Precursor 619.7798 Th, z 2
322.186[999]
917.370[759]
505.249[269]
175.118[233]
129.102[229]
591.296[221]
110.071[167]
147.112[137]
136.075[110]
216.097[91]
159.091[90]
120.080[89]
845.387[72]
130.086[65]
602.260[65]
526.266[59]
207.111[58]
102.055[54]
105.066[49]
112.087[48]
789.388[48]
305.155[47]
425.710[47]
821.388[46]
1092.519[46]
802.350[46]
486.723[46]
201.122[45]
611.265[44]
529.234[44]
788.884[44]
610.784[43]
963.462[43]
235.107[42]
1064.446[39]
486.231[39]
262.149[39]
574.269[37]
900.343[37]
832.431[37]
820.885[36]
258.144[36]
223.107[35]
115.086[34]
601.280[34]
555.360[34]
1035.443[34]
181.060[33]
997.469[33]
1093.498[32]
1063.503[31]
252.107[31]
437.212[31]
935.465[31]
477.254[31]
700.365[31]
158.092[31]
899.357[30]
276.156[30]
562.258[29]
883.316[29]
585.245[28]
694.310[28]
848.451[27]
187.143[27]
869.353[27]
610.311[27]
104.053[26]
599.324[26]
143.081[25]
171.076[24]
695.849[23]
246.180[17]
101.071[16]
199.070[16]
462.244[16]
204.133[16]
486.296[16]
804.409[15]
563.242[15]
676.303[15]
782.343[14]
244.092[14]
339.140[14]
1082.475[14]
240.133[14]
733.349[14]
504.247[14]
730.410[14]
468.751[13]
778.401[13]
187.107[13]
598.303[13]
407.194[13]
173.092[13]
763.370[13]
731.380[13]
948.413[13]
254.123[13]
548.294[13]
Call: WSDRQEDFR, 0.99
Molecular formula: C53H75N17O18
Theoretical neutral mass: 1237.5476 Da
Bonds covered: 5 of 8
Precursor neutral mass: 1237.545 Da
Matched peaks: [(175.118, "y1"), (322.186, "y2"), (437.212, "y3"), (694.310, "y5"), (425.710, "y6²⁺"), (802.350, "b6"), (917.370, "b7"), (1064.446, "b8"), (158.092, "y1-NH3"), (305.155, "y2-NH3"), (676.303, "y5-H2O"), (948.413, "y7-NH3"), (1035.443, "y8-NH3"), (899.357, "b7-H2O"), (900.343, "b7-NH3"), (611.265, "precursor-NH3²⁺"), (529.234, "internal DRQE"), (101.071, "immonium Q"), (102.055, "immonium E"), (112.087, "immonium R-NH3"), (120.080, "immonium F"), (159.091, "immonium W")]

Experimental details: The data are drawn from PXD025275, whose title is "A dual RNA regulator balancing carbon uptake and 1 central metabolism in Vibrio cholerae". Organism of origin: Vibrio cholerae O1 biovar El Tor str. N16961. Sample details: material: cell lysate immunoprecipitate; genotype: wild type with SPA-tagged vcdP over-expression plasmid; treatment: anti-FLAG pull-down; medium: LB; time: mid-log phase. The digesting enzyme was trypsin. Measured on Q Exactive Plus (HCD).